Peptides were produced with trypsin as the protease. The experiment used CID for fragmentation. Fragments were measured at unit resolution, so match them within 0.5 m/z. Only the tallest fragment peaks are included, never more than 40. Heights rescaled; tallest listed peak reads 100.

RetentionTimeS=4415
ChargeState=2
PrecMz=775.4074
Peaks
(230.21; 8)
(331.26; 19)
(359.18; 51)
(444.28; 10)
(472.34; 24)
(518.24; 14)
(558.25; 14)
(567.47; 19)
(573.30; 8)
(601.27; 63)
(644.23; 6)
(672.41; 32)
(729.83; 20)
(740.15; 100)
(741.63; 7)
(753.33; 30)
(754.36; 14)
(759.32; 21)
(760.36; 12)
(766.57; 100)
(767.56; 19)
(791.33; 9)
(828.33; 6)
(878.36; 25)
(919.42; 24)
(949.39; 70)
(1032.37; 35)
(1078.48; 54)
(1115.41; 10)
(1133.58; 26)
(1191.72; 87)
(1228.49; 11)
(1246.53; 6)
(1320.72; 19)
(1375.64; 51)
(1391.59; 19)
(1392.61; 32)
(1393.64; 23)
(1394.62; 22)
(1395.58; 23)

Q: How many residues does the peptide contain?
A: Its length is 11 residues.

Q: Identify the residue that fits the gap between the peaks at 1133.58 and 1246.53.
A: The interval measures 112.95 and matches leucine or isoleucine (L/I), residue mass 113.08.

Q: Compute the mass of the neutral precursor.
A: The calculation (m/z − 1.00728) × 2 returns 1548.800 Da.

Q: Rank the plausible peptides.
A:
  [TMT6plex]-EIEASC[Carbamidomethyl]ITIER, 0.99

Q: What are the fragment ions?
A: a1 (331.26) | b1 (359.18) | a2 (444.28) | b2 (472.34) | y4 (518.24) | a3 (573.30) | b3 (601.27) | a4 (644.23) | b4 (672.41) | b5 (759.32) | b5 isotope (760.36) | p-H2O 2+ (766.57) | y6 (791.33) | y7 (878.36) | b6 (919.42) | y8 (949.39) | b7 (1032.37) | y9 (1078.48) | b8 (1133.58) | y10 (1191.72) | b9 (1246.53) | b10 (1375.64)

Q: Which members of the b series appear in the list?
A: b1, b2, b3, b4, b5, b6, b7, b8, b9 and b10.

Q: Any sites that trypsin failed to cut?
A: Zero missed sites.

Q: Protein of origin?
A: Ephrin type-A receptor 5 (Epha5, Q60629), residues 508 to 518.

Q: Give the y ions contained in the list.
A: y4, y6, y7, y8, y9 and y10.